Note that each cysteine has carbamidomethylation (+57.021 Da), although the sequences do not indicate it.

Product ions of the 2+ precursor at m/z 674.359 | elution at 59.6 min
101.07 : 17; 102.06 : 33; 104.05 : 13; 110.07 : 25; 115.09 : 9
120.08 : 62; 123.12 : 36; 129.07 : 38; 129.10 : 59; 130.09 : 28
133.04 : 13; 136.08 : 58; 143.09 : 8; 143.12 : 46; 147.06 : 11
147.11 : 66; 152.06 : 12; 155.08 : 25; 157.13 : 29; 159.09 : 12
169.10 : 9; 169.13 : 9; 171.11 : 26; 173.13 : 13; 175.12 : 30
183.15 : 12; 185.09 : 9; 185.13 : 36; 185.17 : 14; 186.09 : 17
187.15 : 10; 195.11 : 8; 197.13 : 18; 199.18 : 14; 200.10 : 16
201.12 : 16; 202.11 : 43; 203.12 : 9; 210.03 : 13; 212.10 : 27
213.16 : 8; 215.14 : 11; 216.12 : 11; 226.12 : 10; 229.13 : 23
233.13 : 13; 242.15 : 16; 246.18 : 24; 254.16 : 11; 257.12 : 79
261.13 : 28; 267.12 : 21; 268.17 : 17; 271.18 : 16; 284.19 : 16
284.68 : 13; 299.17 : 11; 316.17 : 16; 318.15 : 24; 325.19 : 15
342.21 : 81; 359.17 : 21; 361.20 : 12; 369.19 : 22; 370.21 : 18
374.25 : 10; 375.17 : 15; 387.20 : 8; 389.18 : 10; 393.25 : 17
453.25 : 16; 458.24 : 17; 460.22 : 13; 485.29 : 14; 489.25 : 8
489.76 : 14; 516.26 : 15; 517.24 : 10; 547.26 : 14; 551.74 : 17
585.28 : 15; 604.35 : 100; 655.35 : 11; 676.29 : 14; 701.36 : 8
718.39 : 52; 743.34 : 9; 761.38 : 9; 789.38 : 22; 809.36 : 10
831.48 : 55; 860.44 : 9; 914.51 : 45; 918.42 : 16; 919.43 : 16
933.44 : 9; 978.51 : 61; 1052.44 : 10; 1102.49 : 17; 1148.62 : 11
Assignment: AGAGIM(ox)LNPNFVK - 99%
Mods: oxidation on M6 | Formula: C60H98N16O17S | Calculated monoisotopic mass: 1346.7017 Da | Backbone bonds with an ion: 10 of 12 | From protein: Glyceraldehyde-3-phosphate dehydrogenase (GAP, D7FSU9) | Position in protein: 340-352 | Protein's organism: Ectocarpus siliculosus | Specificity: one end was not made by the enzyme
Peak annotations: [(101.07, "a2"), (104.05, "imm M"), (120.08, "imm F"), (129.07, "b2"), (129.10, "y1-H2O"), (130.09, "y1-NH3"), (147.11, "y1"), (186.09, "internal-GAG"), (200.10, "b3"), (229.13, "a4"), (242.15, "internal-AGI"), (246.18, "y2"), (257.12, "b4"), (299.17, "internal-GAGI"), (318.15, "internal-GIM(ox)"), (325.19, "internal-LNP"), (342.21, "a5"), (359.17, "internal-PNF"), (370.21, "b5"), (375.17, "internal-M(ox)LN"), (389.18, "internal-AGIM(ox)"), (393.25, "y3"), (453.25, "b6-CH4SO"), (458.24, "internal-PNFV"), (489.25, "a6"), (489.76, "y8 2+"), (517.24, "b6"), (604.35, "y5"), (701.36, "y6-NH3"), (718.39, "y6"), (831.48, "y7"), (914.51, "y8-CH4SO"), (978.51, "y8"), (1148.62, "y10")]

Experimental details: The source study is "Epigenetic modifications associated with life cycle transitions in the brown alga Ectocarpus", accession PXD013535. Sample source (organism): Ectocarpus siliculosus. enzyme=trypsin. Fragmentation: HCD; instrument: Q Exactive HF-X.